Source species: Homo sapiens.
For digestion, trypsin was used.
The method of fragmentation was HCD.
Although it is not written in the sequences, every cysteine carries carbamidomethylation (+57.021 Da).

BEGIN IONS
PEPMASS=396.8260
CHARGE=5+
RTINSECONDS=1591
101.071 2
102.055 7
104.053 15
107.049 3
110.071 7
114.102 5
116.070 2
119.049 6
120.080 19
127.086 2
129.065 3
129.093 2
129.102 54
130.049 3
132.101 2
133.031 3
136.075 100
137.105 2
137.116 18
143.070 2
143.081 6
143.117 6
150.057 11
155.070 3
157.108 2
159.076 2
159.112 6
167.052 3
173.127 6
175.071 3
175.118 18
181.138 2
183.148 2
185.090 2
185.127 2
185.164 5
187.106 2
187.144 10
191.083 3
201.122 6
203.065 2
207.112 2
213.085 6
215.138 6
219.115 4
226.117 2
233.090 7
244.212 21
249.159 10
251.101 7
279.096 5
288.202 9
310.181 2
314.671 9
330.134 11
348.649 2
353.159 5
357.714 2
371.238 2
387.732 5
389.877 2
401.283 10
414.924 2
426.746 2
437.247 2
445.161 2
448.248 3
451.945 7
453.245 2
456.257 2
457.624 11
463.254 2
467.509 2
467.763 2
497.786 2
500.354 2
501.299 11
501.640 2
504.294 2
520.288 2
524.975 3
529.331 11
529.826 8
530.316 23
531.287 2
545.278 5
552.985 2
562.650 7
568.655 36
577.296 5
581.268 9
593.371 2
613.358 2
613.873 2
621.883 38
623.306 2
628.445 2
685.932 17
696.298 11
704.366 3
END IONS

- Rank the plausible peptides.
  LYDSMKGKGTRDKVLIR, very high

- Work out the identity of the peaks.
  {"136.075": "imm(Y)", "621.883": "y11(2+)", "568.655": "y15(3+)", "530.316": "y14(3+)", "175.118": "y1", "685.932": "y12(2+)", "104.053": "imm(M)", "457.624": "y12(3+)", "529.331": "y9(2+)", "501.299": "y13(3+)", "249.159": "a2", "401.283": "y3", "288.202": "y2", "251.101": "YD-28 internal", "279.096": "YD internal", "175.071": "DS-28 internal", "414.924": "y11(3+)", "593.371": "y10(2+)", "203.065": "DS internal", "371.238": "KGKG internal", "159.076": "GT internal", "628.445": "y5", "500.354": "y4", "157.108": "y1-18"}